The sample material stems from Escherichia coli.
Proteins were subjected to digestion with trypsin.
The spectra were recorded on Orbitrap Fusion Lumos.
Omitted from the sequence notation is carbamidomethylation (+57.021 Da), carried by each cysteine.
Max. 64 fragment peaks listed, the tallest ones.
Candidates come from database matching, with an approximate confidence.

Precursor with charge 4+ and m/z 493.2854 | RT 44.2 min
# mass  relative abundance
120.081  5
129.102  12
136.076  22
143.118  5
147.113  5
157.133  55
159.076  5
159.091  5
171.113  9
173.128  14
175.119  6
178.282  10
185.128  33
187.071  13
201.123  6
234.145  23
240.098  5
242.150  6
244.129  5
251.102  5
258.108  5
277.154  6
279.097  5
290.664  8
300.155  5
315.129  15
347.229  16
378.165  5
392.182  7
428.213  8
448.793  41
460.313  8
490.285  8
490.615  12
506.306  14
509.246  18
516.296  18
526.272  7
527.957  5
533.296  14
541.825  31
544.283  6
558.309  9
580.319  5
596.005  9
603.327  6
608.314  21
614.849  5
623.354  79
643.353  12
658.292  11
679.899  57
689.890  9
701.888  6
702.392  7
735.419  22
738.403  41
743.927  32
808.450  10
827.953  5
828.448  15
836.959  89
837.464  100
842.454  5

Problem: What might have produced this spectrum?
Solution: {"LALGEQLYADKIINRPR": "99%"}

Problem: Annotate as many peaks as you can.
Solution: 136.076 -> immonium Y, 143.118 -> internal LG-CO, 157.133 -> a2, 159.076 -> internal GE-CO, 171.113 -> internal LG, 175.119 -> y1, 185.128 -> b2, 187.071 -> internal GE, 240.098 -> internal EQ-H2O, 242.150 -> internal QL, 244.129 -> internal DK, 258.108 -> internal EQ, 277.154 -> internal LY, 300.155 -> internal LGE, 315.129 -> internal GEQ, 428.213 -> internal LGEQ, 448.793 -> y7^2+, 506.306 -> y8^2+, 541.825 -> y9^2+, 558.309 -> y14^3+, 596.005 -> y15^3+, 614.849 -> y10-NH3^2+, 623.354 -> y10^2+, 679.899 -> y11^2+, 735.419 -> y12-NH3^2+, 743.927 -> y12^2+, 808.450 -> y13^2+, 827.953 -> y14-H2O^2+, 828.448 -> y14-NH3^2+, 836.959 -> y14^2+, 837.464 -> y14^2+ isotope

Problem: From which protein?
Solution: Endolytic murein transglycosylase (mltG, P28306), residues 51 to 67.

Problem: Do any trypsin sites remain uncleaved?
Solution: The sequence shows 1: after K11.

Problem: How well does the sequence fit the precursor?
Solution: The m/z calculates to 493.2850, so the error is +0.8 ppm.

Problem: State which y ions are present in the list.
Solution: y1, y7, y8, y9, y10, y11, y12, y13, y14 and y15.